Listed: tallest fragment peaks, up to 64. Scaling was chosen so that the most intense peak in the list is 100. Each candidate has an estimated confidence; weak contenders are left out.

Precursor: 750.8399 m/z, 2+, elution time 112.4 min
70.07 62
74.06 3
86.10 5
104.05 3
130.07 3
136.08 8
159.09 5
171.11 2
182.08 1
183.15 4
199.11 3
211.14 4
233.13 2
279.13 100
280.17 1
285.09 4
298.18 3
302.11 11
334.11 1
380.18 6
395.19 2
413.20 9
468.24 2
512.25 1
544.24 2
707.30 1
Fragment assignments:
182.08	y1+
279.13	y2+
380.18	y3+
302.11	b2+
512.25	b4+
171.11	internal TP-CO
183.15	internal LP-CO
199.11	internal TP
211.14	internal LP
280.17	internal PLS-H2O
298.18	internal PLS
334.11	internal SDM
413.20	internal PLSD
544.24	internal PLSDM
707.30	internal PLSDMY
70.07	imm(P)
74.06	imm(T)
86.10	imm(L/I)
104.05	imm(M)
136.08	imm(Y)
159.09	imm(W)
Top candidate: WDLPLSDMYTPY (80%)
Observed mass: 1499.665 Da

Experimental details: Material from Homo sapiens was analysed. The sample: strain: SH-SY5Y; material: cell lysate tryptic digest (pooled, untreated cells); treatment: tyrosinase conversion; dose: tyrosinase:peptide 10:1. enzyme=trypsin. Analysis was carried out on Q Exactive.